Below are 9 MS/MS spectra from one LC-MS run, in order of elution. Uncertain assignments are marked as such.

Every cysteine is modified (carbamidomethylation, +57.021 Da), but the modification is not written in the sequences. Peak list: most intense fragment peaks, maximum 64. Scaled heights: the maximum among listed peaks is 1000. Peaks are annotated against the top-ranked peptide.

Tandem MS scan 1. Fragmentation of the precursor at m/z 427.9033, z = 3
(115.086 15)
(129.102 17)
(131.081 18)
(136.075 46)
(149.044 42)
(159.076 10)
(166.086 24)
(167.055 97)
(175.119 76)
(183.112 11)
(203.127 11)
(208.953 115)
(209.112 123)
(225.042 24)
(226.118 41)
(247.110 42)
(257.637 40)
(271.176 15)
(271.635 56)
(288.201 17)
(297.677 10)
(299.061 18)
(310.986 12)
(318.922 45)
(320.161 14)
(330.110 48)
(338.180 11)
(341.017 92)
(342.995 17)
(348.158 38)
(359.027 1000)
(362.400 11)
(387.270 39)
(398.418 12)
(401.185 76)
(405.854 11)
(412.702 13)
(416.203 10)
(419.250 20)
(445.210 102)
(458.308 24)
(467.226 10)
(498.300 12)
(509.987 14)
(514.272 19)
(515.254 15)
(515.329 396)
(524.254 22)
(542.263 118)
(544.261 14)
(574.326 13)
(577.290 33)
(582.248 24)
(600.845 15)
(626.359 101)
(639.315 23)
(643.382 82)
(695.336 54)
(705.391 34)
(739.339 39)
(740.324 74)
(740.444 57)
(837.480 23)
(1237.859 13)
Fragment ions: 175.12 = y1 +R, 288.20 = y2 +I, 387.27 = y3 +V, 458.31 = y4 +A, 515.33 = y5 +G, 643.38 = y6 +Q, 740.44 = y7 +P, 419.25 = y8^2 +P, 247.11 = b2 +VM(ox), 348.16 = b3 +T, 445.21 = b4 +P, 542.26 = b5 +P, 639.32 = b6 +P, 271.18 = y2-NH3, 498.30 = y5-NH3, 626.36 = y6-NH3, 183.11 = b2-CH4SO, 524.25 = b5-H2O, 320.16 = a3, 514.27 = a5
Hits:
1. VM(ox)TPPPQGAVIR [firm, 99%]
Molecular formula: C56H96N16O16S | Mass error: -2.4 ppm | Species: Homo sapiens | Observed mass: 1280.688 Da | Order not fixed by the main ion series: V1-M2

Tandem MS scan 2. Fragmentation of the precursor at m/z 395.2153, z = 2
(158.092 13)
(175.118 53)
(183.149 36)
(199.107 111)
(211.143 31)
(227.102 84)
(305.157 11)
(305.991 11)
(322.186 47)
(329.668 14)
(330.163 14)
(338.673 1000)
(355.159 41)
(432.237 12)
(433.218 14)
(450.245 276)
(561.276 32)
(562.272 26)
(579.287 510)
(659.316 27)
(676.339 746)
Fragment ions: 175.12 = y1 +R, 322.19 = y2 +F, 450.25 = y3 +Q, 579.29 = y4 +E, 676.34 = y5 +P, 338.67 = y5^2, 211.14 = b2 +IP, 158.09 = y1-NH3, 305.16 = y2-NH3, 432.24 = y3-H2O, 433.22 = y3-NH3, 561.28 = y4-H2O, 659.32 = y5-NH3, 329.67 = y5-H2O^2, 330.16 = y5-NH3^2, 183.15 = a2, 199.11 = internal PE-CO, 227.10 = internal PE, 355.16 = internal PEQ
Hits:
1. IPEQFR [firm, 99%]
Molecular formula: C36H56N10O10 | Mass error: -2.6 ppm | Species: Homo sapiens | Observed mass: 788.416 Da | Order not fixed by the main ion series: none

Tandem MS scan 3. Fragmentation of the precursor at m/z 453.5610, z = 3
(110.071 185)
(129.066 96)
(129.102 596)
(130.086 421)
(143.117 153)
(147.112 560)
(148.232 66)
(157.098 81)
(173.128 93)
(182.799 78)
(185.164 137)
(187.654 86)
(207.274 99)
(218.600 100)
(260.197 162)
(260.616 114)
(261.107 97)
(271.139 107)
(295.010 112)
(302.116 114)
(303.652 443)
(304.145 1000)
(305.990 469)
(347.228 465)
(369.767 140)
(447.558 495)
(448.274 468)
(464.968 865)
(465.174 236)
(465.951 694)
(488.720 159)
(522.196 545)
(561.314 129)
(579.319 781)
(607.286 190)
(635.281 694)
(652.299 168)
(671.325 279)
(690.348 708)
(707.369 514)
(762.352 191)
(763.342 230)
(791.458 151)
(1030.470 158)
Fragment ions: 147.11 = y1 +K, 260.20 = y2 +I, 347.23 = y3 +S, 448.27 = y4 +T, 579.32 = y5 +M, 707.37 = y6 +Q, 652.30 = b6, 129.10 = y1-H2O, 130.09 = y1-NH3, 561.31 = y5-H2O, 690.35 = y6-NH3, 607.29 = y11-NH3^2, 465.17 = b4-NH3, 522.20 = b5-NH3, 261.11 = b5-H2O^2, 635.28 = b6-NH3, 762.35 = b7-H2O, 763.34 = b7-NH3, 447.56 = parent-H2O^3, 110.07 = Imm-H
Hits:
1. QN(deam)THGIQMTSIK [firm, 99%]
Molecular formula: C56H95N17O20S | Mass error: -3.5 ppm | Species: Homo sapiens | Observed mass: 1357.661 Da | Order not fixed by the main ion series: Q1-I6

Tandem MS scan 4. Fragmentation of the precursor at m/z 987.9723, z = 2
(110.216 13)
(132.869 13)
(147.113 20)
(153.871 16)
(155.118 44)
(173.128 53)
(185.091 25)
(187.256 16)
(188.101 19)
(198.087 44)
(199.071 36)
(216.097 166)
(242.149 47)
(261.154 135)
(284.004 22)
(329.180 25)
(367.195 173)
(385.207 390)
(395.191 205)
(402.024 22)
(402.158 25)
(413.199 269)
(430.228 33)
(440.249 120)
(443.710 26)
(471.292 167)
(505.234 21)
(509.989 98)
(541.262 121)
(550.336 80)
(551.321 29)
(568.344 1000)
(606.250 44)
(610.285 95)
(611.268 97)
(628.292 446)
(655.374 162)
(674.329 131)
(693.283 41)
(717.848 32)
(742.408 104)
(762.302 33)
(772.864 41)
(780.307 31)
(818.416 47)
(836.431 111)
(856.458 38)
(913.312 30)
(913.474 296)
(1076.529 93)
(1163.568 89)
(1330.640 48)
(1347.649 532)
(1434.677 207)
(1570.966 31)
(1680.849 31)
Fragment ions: 147.11 = y1 +K, 261.15 = y2 +N, 471.29 = y4 +PL, 568.34 = y5 +P, 655.37 = y6 +S, 742.41 = y7 +S, 856.46 = y8 +N, 913.47 = y9 +G, 1076.53 = y10 +Y, 1163.57 = y11 +S, 1347.65 = y13 +PS, 674.33 = y13^2, 1434.68 = y14 +S, 717.85 = y14^2, 413.20 = b4, 541.26 = b5 +Q, 628.29 = b6 +S, 551.32 = y5-NH3, 1330.64 = y13-NH3, 772.86 = y15-H2O^2, 395.19 = b4-H2O, 610.29 = b6-H2O, 611.27 = b6-NH3, 185.09 = a2, 385.21 = a4, 188.10 = internal QS-CO, 198.09 = internal QS-H2O, 216.10 = internal QS, 242.15 = internal IQ, 329.18 = internal SIQ, 430.23 = internal TSIQ, 606.25 = internal PSSYGN
Hits:
1. (pyro)-QTSIQSPSSYGNSSPPLNK [firm, 99%]
Molecular formula: C84H131N23O32 | Mass error: -1.5 ppm | Species: Homo sapiens | Observed mass: 1973.930 Da | Order not fixed by the main ion series: Q1-I4, P7-S8, P16-L17

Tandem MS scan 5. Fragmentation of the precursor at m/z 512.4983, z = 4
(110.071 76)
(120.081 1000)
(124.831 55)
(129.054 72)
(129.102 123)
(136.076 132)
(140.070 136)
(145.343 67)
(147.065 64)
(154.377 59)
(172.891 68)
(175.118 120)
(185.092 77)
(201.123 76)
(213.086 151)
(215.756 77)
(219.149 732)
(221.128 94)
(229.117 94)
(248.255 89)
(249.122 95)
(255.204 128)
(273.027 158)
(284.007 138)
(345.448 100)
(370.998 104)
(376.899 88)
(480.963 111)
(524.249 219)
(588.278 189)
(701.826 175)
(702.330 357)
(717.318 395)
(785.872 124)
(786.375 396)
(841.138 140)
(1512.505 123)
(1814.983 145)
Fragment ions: 175.12 = y1 +R, 588.28 = y4 +SYY, 717.32 = y5 +E, 701.83 = y10^2, 785.87 = y12^2 +PA, 524.25 = y12^3, 219.15 = a2, 201.12 = internal VE-CO, 229.12 = internal VE, 110.07 = Imm-H, 120.08 = Imm-F, 136.08 = Imm-Y
Hits:
1. FVETPAHFSWKESYYR [good, 90%]
Molecular formula: C98H131N23O26 | Mass error: +0.3 ppm | Species: Homo sapiens | Observed mass: 2045.964 Da | Order not fixed by the main ion series: F1-T4, P5-A6, H7-K11, S13-Y15

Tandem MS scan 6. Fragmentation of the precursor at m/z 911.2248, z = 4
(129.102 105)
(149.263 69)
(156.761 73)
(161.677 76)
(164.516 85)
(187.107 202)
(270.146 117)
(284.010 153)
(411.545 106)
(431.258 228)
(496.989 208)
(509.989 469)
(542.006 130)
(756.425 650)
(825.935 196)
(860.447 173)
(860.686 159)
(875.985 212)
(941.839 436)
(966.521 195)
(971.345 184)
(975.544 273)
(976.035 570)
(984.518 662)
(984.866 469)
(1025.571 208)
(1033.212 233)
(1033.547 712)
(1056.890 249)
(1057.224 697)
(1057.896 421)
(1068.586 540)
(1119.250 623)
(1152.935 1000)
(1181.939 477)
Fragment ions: 431.26 = y4, 756.43 = y7 +PLD, 825.94 = y16^2, 975.54 = y19^2 +SIV, 1068.59 = y21^2 +SV, 1033.21 = y30^3, 1056.89 = y31^3 +A, 187.11 = b2 +VS, 129.10 = y1-H2O, 966.52 = y19-H2O^2, 270.15 = b3-H2O, 1033.55 = y30^3+i, 1057.22 = y31^3+i
Hits:
1. VSTGEAFGAGTWDKVSVSIVGTRGESPPLPLDNLGK [tentative, 60%]
Observed mass: 3640.870 Da

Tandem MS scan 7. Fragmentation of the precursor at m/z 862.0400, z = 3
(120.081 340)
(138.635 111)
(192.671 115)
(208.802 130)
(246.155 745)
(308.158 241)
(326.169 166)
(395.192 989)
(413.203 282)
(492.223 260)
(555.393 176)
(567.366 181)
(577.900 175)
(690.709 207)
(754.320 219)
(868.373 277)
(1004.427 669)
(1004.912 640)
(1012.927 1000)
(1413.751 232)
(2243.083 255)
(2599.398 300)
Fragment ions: 246.16 = y2 +AR, 492.22 = y4 +MD, 754.32 = y6 +FD, 868.37 = y7 +N, 1012.93 = y16^2, 326.17 = b3 +(pyro)-QTI, 413.20 = b4 +S, 1004.43 = y16-NH3^2, 308.16 = b3-H2O, 395.19 = b4-H2O, 120.08 = Imm-F
Hits:
1. (pyro)-QTISFPPRDEWNDFNFDMDAR [good, 90%]
Molecular formula: C115H158N30O37S | Mass error: -5.5 ppm | Species: Homo sapiens | Observed mass: 2583.098 Da | Order not fixed by the main ion series: Q1-I3, P6-F14, F16-D17, M18-D19, A20-R21

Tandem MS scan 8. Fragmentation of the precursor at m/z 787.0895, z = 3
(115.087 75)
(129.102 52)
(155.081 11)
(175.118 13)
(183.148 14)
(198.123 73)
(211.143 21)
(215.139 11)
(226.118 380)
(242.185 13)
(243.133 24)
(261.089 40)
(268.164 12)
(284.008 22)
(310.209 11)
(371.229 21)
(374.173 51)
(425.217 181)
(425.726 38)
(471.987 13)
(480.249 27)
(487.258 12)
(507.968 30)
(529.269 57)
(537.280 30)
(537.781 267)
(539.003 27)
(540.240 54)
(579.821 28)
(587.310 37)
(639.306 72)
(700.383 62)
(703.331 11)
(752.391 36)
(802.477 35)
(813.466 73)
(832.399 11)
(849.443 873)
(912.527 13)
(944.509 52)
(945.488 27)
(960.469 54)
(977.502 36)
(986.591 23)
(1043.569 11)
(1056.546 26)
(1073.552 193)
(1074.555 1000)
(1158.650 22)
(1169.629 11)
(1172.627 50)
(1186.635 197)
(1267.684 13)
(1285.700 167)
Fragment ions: 175.12 = y1 +R, 425.22 = y3 +SY, 540.24 = y4 +D, 639.31 = y5 +V, 752.39 = y6 +L, 849.44 = y7 +P, 977.50 = y8 +Q, 1074.56 = y9 +P, 537.78 = y9^2, 587.31 = y10^2 +V, 242.19 = b2 +LK, 371.23 = b3 +E, 700.38 = b6 +SLE, 813.47 = b7 +L, 944.51 = b8 +M, 1073.55 = b9 +E, 537.28 = b9^2, 1186.64 = b10 +L, 1285.70 = b11 +V, 960.47 = y8-NH3, 480.25 = y8-H2O^2, 529.27 = y9-NH3^2, 1267.68 = b11-H2O, 183.15 = internal PL-CO, 198.12 = internal PQ-CO, 211.14 = internal PL, 215.14 = internal LE-CO, 226.12 = internal PQ, 243.13 = internal LE, 261.09 = internal ME, 310.21 = internal LVP, 374.17 = internal ELM, 487.26 = internal LELM
Hits:
1. LKESLELMELVPQPLVDSYR [firm, 99%]
Molecular formula: C106H175N25O33S | Mass error: -1.6 ppm | Species: Homo sapiens | Observed mass: 2358.247 Da | Order not fixed by the main ion series: L1-K2, S4-E6, S18-Y19

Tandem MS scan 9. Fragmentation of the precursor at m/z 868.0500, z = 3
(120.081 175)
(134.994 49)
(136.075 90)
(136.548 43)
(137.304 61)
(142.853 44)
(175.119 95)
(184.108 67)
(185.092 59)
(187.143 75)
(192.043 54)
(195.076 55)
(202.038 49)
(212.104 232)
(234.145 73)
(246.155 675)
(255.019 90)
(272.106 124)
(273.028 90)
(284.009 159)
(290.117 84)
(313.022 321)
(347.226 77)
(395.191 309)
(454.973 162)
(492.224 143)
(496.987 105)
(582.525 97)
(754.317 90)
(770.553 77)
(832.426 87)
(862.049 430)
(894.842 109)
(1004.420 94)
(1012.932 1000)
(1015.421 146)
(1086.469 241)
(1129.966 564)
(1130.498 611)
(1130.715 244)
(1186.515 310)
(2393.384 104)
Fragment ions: 175.12 = y1 +R, 246.16 = y2 +A, 492.22 = y4 +MD, 754.32 = y6 +FD, 1015.42 = y8 +FN, 1012.93 = y16^2, 1086.47 = y17^2 +F, 1129.97 = y18^2 +S, 1186.52 = y19^2 +I, 1004.42 = y16-NH3^2, 212.10 = b2-H2O, 862.05 = parent-NH3^3, 120.08 = Imm-F
Hits:
1. QTISFPPRDEWNDFNFDMDAR selected as M+1 [good, 90%]
Molecular formula: C115H161N31O37S | Species: Homo sapiens | Observed mass: 2601.128 Da (M+1 peak) | Order not fixed by the main ion series: Q1-T2, P6-D13, F14-N15, F16-D17, M18-D19

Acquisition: Species of origin: Homo sapiens. The proteins were cleaved with trypsin. How were the ions fragmented? By HCD.